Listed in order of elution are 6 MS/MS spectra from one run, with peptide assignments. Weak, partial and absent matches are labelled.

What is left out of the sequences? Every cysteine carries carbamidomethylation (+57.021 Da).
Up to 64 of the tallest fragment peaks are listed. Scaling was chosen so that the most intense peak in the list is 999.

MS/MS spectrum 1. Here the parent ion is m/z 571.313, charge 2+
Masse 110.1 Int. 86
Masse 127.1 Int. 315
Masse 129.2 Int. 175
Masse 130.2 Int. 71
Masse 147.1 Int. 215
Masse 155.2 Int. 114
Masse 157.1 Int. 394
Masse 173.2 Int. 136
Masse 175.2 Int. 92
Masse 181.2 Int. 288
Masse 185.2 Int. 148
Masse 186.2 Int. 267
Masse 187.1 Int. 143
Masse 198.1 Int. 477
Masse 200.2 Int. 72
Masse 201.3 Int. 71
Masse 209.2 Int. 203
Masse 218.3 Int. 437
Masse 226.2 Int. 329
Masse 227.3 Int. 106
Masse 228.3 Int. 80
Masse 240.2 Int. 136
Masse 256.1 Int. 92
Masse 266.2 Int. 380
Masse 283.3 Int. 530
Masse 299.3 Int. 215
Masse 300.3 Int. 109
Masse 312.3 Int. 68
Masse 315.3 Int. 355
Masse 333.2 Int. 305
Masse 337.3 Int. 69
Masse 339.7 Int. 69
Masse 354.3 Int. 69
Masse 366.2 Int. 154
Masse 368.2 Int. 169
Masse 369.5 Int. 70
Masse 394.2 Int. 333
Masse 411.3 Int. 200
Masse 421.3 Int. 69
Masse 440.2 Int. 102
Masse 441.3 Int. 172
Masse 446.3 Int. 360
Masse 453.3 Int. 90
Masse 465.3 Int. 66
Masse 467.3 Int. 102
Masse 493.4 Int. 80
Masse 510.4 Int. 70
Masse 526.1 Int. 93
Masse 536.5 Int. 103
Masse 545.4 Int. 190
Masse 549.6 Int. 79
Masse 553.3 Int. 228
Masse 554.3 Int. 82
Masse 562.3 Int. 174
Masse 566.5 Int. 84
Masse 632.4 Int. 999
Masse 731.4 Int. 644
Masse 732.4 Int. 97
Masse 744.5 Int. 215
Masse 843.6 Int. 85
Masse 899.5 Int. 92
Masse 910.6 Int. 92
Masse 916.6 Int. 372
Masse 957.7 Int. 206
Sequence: (+26.02)-QAGQVSVIDAK, high, 90%
Order not shown by the fragments: none
Annotation:
ion	m/z
a1	127.1
y1-H2O	129.2
y1	147.1
b1	155.2
a2	198.1
y2-H2O	200.2
b2-NH3	209.2
y2	218.3
b2	226.2
b3-NH3	266.2
b3	283.3
y3	333.2
y7 2+	366.2
b4-NH3	394.2
b4	411.3
y8-H2O 2+	421.3
y4	446.3
b5-NH3	493.4
b5	510.4
y5	545.4
p-H2O 2+	562.3
y6	632.4
y7	731.4
y7 13C	732.4
y9	916.6

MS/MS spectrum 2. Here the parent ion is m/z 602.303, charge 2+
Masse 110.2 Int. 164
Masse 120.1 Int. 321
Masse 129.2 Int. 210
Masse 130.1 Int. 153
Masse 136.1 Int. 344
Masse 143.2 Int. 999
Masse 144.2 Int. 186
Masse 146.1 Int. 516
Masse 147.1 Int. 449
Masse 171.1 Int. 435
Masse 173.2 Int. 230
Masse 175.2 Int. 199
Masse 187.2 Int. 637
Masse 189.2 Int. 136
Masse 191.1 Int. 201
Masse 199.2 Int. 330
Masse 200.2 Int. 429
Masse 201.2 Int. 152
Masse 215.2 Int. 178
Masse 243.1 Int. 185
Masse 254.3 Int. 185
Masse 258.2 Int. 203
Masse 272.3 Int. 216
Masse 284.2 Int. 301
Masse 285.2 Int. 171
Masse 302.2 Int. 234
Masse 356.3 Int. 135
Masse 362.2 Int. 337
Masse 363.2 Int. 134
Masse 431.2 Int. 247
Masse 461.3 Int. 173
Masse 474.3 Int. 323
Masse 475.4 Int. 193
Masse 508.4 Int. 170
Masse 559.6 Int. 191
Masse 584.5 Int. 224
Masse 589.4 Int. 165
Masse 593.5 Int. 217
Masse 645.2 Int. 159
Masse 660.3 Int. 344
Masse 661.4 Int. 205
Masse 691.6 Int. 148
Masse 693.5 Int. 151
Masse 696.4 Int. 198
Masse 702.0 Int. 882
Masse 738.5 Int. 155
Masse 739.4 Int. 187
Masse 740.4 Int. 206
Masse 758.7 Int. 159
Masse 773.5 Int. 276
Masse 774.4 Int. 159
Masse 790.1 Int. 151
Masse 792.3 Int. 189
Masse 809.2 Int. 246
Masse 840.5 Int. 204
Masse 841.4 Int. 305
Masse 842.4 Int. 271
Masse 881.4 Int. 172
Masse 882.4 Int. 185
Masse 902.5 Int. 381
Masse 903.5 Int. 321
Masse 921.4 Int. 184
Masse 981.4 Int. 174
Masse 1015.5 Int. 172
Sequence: (+26.02)-M(+15.99)QELAQVSQK, moderate, 80%; alternatively anything else, very low, 20%
Annotation:
ion	m/z
a1	146.1
y2-NH3	258.2
b2-H2O	284.2
b2	302.2
y3	362.2
b3	431.2
y4	461.3
y5	589.4
p-H2O 2+	593.5
y6	660.3
y7	773.5
y7 13C	774.4
y8	902.5

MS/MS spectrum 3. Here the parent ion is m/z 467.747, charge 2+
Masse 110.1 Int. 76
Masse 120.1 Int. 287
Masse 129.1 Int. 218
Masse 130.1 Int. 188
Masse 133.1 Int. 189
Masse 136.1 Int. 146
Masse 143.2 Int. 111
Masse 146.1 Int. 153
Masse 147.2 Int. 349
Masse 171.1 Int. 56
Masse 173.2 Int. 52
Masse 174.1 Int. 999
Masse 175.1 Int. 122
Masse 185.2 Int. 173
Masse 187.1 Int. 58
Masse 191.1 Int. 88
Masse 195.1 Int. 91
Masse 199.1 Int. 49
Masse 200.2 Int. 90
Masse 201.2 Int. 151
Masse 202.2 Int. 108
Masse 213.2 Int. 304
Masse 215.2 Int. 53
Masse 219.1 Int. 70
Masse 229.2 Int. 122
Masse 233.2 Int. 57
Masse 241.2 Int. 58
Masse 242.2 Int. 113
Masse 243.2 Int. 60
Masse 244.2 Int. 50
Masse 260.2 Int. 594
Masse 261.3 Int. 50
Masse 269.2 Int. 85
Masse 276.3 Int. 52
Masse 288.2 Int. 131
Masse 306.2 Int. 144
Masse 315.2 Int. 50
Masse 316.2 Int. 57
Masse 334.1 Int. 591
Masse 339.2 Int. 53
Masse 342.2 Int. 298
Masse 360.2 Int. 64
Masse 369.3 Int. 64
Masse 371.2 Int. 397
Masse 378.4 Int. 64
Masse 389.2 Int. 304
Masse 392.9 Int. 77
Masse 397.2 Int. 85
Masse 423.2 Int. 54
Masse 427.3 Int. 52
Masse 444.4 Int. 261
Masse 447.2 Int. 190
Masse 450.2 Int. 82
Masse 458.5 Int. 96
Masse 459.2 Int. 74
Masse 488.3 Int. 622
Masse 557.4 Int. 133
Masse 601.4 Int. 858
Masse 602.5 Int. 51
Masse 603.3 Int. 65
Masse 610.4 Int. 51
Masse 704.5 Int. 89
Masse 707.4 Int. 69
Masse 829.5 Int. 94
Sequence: DW(+31.99)LVELK, high, 90%
Order not shown by the fragments: D1-W2
Annotation:
ion	m/z
y1-H2O	129.1
y1	147.2
y2-H2O	242.2
y2	260.2
a2	306.2
b2-H2O	316.2
b2	334.1
y3-H2O	371.2
y3	389.2
b3	447.2
y4	488.3
y5	601.4
y5 13C	602.5

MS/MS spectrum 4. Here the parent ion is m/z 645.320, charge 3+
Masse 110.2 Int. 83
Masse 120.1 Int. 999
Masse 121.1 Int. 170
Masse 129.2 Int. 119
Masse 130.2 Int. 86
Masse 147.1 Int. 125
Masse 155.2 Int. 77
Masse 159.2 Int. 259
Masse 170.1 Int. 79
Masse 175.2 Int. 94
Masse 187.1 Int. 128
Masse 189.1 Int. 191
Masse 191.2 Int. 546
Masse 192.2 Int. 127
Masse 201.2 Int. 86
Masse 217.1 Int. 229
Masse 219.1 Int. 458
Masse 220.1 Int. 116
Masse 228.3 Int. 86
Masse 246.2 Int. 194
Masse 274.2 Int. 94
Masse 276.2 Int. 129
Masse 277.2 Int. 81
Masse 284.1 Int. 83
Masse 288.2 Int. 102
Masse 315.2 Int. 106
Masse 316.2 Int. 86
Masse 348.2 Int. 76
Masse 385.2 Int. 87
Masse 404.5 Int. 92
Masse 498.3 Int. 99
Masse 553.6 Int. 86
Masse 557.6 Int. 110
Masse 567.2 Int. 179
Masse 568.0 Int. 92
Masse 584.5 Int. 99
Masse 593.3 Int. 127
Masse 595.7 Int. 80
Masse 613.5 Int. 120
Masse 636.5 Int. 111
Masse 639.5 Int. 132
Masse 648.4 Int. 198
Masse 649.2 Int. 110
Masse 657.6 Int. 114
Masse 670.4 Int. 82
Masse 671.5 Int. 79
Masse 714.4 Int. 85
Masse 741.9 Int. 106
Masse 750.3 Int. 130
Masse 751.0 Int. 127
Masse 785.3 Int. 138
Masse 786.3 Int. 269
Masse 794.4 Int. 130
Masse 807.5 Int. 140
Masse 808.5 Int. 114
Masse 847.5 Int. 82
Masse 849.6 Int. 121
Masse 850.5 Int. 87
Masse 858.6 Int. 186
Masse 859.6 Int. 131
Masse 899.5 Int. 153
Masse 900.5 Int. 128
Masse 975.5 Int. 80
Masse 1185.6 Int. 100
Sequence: FAESWQATLNATHTEVK picked at isotope +1, low, 50%; alternatively FAESWQATLN(+0.98)ATHTEVK, low, 50%
Deamidation and a 13C precursor both add about 1 Da.
Annotation, assuming the first:
ion	m/z
immonium F	120.1
y1-H2O	129.2
y1	147.1
immonium W	159.2
a2	191.2
b2-H2O	201.2
b2	219.1
y2-H2O	228.3
y2	246.2
b3	348.2
y10 2+	557.6
y11 2+ or a5	593.3
y5	613.5
y6	714.4
y13 2+	750.3
y7	785.3
y8	899.5

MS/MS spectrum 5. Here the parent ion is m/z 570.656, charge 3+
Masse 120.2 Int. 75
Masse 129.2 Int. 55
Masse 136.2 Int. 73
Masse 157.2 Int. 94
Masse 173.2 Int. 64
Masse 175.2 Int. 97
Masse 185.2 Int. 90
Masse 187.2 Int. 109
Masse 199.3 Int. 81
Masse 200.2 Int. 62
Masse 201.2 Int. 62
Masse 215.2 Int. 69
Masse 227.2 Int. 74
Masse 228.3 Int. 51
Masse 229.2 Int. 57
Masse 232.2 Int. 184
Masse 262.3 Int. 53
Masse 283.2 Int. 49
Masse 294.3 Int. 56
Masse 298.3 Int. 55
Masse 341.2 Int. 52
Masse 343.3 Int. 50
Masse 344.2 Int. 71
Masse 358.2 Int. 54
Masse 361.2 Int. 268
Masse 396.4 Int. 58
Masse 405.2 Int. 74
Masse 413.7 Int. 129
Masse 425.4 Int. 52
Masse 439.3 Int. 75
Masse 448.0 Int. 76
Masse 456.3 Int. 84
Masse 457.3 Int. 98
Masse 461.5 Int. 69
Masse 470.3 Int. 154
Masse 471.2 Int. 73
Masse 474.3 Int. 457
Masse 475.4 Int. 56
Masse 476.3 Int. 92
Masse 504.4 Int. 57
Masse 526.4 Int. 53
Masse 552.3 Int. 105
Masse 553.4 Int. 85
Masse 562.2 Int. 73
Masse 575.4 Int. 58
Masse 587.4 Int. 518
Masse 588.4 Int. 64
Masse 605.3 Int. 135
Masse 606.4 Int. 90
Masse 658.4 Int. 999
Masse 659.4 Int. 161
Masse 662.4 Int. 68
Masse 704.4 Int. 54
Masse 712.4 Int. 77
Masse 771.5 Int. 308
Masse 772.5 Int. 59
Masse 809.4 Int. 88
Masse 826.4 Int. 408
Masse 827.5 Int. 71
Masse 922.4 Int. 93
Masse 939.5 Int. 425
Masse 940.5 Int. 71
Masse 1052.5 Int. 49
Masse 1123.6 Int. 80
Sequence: TSGRDLPVIIDTPLGR, high, 85%; alternatively anything else, very low, 15%
Order not shown by the fragments: T1-V8, D11-P13
Annotation:
ion	m/z
y1-H2O	157.2
y3 2+	173.2
y1	175.2
y2-NH3	215.2
y2	232.2
b8 2+	413.7
y4-NH3	425.4
b9 2+	470.3
y5-NH3	526.4
b11-H2O 2+	575.4
y6	658.4
y6 13C	659.4
y7	771.5
y7 13C	772.5
b8	826.4
b8 13C	827.5
b9	939.5
b9 13C	940.5
b10	1052.5

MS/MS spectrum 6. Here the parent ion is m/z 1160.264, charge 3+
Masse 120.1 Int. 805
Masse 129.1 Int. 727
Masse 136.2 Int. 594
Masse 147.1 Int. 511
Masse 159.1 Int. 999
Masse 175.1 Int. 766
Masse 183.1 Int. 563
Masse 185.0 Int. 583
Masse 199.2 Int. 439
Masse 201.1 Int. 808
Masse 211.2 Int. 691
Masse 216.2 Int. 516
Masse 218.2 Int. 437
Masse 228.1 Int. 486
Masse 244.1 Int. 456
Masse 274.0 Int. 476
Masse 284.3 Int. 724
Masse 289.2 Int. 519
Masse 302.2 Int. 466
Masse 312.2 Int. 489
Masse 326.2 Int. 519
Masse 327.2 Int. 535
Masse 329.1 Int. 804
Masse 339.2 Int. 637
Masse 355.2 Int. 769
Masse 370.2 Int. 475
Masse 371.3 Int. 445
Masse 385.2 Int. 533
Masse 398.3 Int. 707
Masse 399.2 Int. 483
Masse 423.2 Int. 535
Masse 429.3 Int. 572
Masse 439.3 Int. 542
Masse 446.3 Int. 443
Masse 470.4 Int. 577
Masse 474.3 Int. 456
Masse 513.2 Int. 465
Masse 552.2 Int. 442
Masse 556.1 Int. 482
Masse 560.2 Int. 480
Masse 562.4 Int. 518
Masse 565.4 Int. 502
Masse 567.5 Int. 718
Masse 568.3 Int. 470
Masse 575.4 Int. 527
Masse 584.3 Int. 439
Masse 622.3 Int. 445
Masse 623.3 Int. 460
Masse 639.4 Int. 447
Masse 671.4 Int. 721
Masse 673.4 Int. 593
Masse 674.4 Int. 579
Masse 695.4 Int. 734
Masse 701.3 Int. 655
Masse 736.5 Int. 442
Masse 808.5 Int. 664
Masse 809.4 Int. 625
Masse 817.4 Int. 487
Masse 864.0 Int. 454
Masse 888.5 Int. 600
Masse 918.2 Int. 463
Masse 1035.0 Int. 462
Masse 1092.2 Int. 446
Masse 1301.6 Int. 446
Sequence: DPLLQQIQPEQETNASWVVGIDQTLVDIEAK picked at isotope +1, high, 90%
Order not shown by the fragments: D1-L3, Q8-Q23, T24-L25, D27-E29
Annotation:
ion	m/z
y1-H2O	129.1
y1	147.1
immonium W	159.1
a2	185.0
y2	218.2
b3	326.2
b4	439.3
y5	575.4
y6	674.4
b6	695.4
b7	808.5
y8	888.5

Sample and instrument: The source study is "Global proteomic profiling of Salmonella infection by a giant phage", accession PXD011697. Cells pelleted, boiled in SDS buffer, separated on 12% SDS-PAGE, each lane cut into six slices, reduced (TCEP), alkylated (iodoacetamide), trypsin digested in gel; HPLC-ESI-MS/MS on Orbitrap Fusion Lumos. Conditions of this sample: organism: Salmonella enterica serovar Typhimurium; material: cells; medium: M9CA medium with glucose. Digestion protease: trypsin. MS used: Orbitrap Fusion Lumos. Low-resolution MS/MS; allow 0.5 m/z on fragment masses.